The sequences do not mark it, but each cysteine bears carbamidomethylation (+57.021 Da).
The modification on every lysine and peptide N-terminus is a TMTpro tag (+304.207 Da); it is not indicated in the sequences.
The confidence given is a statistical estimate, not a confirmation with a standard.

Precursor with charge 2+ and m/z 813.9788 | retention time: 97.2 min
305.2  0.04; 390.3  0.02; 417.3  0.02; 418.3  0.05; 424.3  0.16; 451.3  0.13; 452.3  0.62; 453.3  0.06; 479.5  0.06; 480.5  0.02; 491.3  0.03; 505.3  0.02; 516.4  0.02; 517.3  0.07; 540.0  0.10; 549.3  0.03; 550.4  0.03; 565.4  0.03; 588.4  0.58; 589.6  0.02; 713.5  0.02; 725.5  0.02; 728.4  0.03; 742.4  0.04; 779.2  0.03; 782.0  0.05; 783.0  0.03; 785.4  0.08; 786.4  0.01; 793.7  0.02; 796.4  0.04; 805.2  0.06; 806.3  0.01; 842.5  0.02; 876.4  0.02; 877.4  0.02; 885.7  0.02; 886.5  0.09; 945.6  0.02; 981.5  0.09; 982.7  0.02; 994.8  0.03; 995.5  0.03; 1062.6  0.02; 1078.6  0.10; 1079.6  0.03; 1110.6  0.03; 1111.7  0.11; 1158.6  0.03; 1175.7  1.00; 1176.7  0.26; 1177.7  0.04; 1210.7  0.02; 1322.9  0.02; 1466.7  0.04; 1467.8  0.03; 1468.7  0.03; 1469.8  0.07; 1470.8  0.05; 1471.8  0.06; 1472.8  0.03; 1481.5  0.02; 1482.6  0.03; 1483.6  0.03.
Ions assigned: 451.3 -> y1+ | 565.4 -> y2+ | 728.4 -> y3+ | 785.4 -> y4+ | 981.5 -> y6+ | 491.3 -> y6++ | 1078.6 -> y7+ | 540.0 -> y7++ | 1175.7 -> y8+ | 588.4 -> y8++ | 452.3 -> b1+ | 549.3 -> b2+ | 842.5 -> b5+ | 1062.6 -> b7+ | 1176.7 -> b8+ | 725.5 -> b4-H2O+ | 424.3 -> a1+ | 453.3 -> b1+ isotope | 786.4 -> y4+ isotope | 982.7 -> y6+ isotope | 1079.6 -> y7+ isotope | 1177.7 -> b8+ isotope
Shortlist:
  FPPPVGYNK, probability 0.99
Mods: only the fixed ones | Molecular formula: C66[13C]14H121N13[15N]4O18 | Matched intensity: 70% | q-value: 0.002 | Protein: Fragile X messenger ribonucleoprotein 1 (FMR1, Q06787) | Organism: Homo sapiens | Stretches of unproven order: P4-V5

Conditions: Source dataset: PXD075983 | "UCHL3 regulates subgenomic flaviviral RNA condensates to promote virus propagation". The specimen is from Homo sapiens. Recorded for this sample: strain: HEK293; material: streptavidin pulldown of cell lysate; extract: biotinylated proteins (BASU proximity labelling, streptavidin enrichment); mixed conditions: ZIKV sfRNA-BoxB or control RNA motif, Zika virus or mock infection. Digestion: trypsin. Precursors were fragmented using CID; instrument: Q Exactive HF. Expect fragment mass errors of up to 0.5 m/z.